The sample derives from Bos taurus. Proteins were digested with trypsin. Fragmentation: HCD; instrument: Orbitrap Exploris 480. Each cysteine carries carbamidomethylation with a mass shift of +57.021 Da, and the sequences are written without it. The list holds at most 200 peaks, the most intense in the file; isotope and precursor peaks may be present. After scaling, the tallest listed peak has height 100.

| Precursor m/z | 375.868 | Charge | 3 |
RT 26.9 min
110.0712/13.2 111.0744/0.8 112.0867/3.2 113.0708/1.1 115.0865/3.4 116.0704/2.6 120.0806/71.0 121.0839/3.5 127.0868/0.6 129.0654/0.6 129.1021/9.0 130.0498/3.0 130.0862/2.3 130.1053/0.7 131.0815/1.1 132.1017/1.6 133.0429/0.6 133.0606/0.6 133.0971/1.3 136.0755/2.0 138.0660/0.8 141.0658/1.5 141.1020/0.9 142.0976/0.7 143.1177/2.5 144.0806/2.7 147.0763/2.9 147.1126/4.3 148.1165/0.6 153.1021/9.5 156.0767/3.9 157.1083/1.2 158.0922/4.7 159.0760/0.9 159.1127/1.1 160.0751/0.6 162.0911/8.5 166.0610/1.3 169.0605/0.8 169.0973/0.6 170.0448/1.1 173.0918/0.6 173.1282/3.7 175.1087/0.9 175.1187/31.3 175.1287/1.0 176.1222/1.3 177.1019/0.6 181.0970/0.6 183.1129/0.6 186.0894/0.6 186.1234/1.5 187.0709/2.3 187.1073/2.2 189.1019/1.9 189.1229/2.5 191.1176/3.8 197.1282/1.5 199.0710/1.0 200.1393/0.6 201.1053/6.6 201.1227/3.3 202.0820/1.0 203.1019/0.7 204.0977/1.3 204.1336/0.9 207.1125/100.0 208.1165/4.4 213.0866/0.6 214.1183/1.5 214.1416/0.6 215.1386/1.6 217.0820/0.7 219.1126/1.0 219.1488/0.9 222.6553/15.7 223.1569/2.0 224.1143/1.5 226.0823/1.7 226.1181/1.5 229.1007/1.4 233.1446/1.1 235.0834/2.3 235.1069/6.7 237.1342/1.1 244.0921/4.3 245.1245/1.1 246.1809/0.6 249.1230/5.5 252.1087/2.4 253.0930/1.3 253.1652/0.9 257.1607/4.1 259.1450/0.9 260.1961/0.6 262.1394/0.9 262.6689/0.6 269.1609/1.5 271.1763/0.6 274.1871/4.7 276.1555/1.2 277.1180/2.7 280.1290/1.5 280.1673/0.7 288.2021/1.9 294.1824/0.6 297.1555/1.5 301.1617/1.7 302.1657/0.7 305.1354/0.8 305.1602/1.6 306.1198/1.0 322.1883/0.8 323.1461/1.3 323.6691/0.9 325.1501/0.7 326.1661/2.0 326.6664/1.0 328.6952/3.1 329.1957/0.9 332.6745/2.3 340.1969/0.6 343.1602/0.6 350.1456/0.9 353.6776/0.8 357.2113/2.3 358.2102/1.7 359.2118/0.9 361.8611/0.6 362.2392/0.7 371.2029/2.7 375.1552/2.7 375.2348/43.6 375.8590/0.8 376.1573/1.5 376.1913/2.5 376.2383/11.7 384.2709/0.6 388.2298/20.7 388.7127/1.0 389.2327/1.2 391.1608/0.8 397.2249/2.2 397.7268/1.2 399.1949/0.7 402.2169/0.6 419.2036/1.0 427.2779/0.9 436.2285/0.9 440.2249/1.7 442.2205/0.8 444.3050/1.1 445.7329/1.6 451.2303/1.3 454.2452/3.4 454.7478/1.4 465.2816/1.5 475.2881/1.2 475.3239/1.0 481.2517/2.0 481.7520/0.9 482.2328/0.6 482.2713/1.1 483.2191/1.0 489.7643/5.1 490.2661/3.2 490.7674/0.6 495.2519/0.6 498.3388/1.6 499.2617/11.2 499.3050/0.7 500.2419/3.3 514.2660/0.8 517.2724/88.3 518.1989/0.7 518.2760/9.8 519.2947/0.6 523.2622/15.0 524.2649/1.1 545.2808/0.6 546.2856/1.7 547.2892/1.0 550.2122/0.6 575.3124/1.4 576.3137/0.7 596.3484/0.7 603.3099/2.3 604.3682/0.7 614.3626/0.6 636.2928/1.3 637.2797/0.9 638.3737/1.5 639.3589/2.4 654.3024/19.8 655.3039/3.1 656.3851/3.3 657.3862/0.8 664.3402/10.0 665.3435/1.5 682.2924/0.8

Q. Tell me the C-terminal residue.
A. Arginine [R].

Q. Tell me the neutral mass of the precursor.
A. It comes to 1124.582 Da, via (m/z − 1.00728) × 3.

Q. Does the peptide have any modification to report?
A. No.

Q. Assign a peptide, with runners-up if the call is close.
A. FANHPDLRR (prob. 0.99)

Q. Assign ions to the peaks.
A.
| m/z | ion |
|---|---|
| 175.1187 | y1 |
| 444.3050 | y3 |
| 222.6553 | y3²⁺ |
| 280.1673 | y4²⁺ |
| 656.3851 | y5 |
| 328.6952 | y5²⁺ |
| 397.2249 | y6²⁺ |
| 454.2452 | y7²⁺ |
| 489.7643 | y8²⁺ |
| 219.1126 | b2 |
| 682.2924 | b6 |
| 157.1083 | y1-H2O |
| 158.0922 | y1-NH3 |
| 427.2779 | y3-NH3 |
| 214.1416 | y3-NH3²⁺ |
| 638.3737 | y5-H2O |
| 639.3589 | y5-NH3 |
| 388.7127 | y6-NH3²⁺ |
| 445.7329 | y7-NH3²⁺ |
| 481.2517 | y8-NH3²⁺ |
| 191.1176 | a2 |
| 305.1602 | a3 |
| 654.3024 | a6 |
| 323.1461 | internal-ANH |
| 350.1456 | internal-HPD |
| 482.2713 | internal-PDLR |
| 110.0712 | imm(H) |
| 112.0867 | imm(R-NH3) |
| 120.0806 | imm(F) |
| 111.0744 | imm(H) isotope |
| 121.0839 | imm(F) isotope |
| 176.1222 | y1 isotope |
| 223.1569 | y3²⁺ isotope |
| 329.1957 | y5²⁺ isotope |
| 397.7268 | y6²⁺ isotope |
| 454.7478 | y7²⁺ isotope |
| 481.7520 | y8-NH3²⁺ isotope |
| 490.2661 | y8²⁺ isotope |
| 490.7674 | y8²⁺ 2nd isotope |
| 655.3039 | a6 isotope |
| 657.3862 | y5 isotope |

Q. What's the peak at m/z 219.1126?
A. m/z 219.1126 is assigned as b2, that is, the first 2 residues (FA), charge 1+.

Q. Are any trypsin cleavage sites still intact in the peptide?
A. 1 (after R8).

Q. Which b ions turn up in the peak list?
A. b2 and b6.

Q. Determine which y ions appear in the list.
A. y1, y3, y4, y5, y6, y7 and y8.